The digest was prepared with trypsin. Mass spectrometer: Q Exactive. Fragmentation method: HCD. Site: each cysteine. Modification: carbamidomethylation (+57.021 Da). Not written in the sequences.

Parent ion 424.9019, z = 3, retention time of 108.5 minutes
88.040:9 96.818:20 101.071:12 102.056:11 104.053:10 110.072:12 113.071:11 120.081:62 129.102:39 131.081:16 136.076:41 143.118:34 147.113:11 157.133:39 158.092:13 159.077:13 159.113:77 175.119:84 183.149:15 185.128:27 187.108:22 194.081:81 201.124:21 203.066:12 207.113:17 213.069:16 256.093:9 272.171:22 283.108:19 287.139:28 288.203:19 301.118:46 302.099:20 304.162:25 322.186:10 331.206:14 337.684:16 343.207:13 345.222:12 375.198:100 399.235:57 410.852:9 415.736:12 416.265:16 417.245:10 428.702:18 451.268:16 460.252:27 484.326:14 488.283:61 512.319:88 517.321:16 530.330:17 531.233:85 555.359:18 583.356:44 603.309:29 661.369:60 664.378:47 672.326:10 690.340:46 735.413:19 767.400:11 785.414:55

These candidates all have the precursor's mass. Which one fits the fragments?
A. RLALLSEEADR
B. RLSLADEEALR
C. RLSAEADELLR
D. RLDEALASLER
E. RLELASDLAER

Final answer: E, RLELASDLAER.

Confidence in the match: 0.99
Assigned peaks:
- 175.119: y1
- 304.162: y2
- 375.198: y3
- 488.283: y4
- 603.309: y5
- 690.340: y6
- 399.235: b3
- 512.319: b4
- 583.356: b5
- 785.414: b7
- 158.092: y1-NH3
- 287.139: y2-NH3
- 672.326: y6-H2O
- 767.400: b7-H2O
- 484.326: a4
- 555.359: a5
- 88.040: Imm-D
- 102.056: Imm-E